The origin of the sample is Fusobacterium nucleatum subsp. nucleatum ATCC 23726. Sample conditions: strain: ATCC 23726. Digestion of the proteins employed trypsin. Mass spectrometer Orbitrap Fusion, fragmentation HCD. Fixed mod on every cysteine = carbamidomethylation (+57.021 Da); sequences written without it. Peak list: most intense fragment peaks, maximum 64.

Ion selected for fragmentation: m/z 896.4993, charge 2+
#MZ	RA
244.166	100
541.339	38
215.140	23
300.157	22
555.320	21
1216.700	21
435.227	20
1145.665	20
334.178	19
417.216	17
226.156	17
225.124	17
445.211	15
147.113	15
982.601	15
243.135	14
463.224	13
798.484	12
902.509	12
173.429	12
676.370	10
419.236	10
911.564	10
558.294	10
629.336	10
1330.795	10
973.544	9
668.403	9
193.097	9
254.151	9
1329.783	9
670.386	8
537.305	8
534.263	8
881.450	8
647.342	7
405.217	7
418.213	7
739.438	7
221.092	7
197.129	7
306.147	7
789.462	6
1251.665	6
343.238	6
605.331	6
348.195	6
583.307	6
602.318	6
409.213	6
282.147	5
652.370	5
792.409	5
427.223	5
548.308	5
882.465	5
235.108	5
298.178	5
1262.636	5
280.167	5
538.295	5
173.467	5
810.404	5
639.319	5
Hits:
- ELGYLAYAIKEPTVPK (0.99)
Modifications: none; Monoisotopic mass: 1790.9818 Da; Precursor error: +1.2 ppm; Explained intensity: 73%; Bond coverage: 13 of 15; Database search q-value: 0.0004; Protein: 8-amino-7-oxononanoate synthase (bioF, D5RDM5); Location: 327-342; Organism: Fusobacterium nucleatum; Neutral mass: 1790.984 Da; Order not fixed by the main ion series: E1-L2, P12-T13
Peak annotations: 147.113 = y1; 193.097 = int. GY-CO; 197.129 = int. VP; 215.140 = a2; 221.092 = int. GY; 225.124 = b2-H2O; 226.156 = y2-H2O; 235.108 = int. AY; 243.135 = b2; 244.166 = y2; 280.167 = int. PTV-H2O; 282.147 = b3-H2O; 298.178 = int. PTV; 300.157 = b3; 306.147 = int. AYA; 334.178 = int. LGY; 343.238 = y3; 348.195 = int. YLA; 405.217 = int. GYLA; 427.223 = int. EPTV; 435.227 = a4; 445.211 = b4-H2O; 463.224 = b4; 541.339 = y5; 558.294 = b5-H2O; 629.336 = b6-H2O; 647.342 = b6; 652.370 = y6-H2O; 670.386 = y6; 792.409 = b7-H2O; 798.484 = y7; 810.404 = b7; 881.450 = b8; 911.564 = y8; 982.601 = y9; 1145.665 = y10; 1216.700 = y11; 1251.665 = b11; 1329.783 = y12; 1330.795 = y12 13C